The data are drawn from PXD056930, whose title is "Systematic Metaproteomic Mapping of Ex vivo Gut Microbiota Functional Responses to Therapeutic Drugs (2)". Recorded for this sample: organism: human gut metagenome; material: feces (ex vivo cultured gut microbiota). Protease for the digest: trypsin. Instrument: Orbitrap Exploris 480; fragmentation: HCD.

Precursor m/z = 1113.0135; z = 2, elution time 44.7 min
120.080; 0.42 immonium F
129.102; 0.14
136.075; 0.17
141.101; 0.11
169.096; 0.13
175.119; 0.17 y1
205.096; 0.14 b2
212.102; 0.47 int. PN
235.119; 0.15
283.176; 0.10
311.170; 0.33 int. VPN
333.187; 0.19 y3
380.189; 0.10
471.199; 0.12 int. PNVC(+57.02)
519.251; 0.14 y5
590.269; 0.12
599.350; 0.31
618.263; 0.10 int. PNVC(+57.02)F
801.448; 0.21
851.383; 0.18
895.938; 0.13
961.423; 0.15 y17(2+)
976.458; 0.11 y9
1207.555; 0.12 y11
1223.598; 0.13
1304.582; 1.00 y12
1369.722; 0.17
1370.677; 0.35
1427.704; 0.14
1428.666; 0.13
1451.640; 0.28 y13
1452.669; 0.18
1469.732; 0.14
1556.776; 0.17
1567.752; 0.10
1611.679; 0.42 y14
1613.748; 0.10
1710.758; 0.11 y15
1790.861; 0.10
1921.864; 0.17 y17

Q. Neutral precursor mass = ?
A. The value is 2224.012 Da, the product of (m/z − 1.00728) and 2.

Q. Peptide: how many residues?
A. 20 residues in total.

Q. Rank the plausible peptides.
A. GFVPNVC(+57.02)FPC(+57.02)ATLQDADTGR (99%)

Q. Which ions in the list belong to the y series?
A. y1, y3, y5, y9, y11, y12, y13, y14, y15 and y17.

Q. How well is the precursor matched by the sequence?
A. The m/z calculates to 1113.0093, so the error is +3.7 ppm.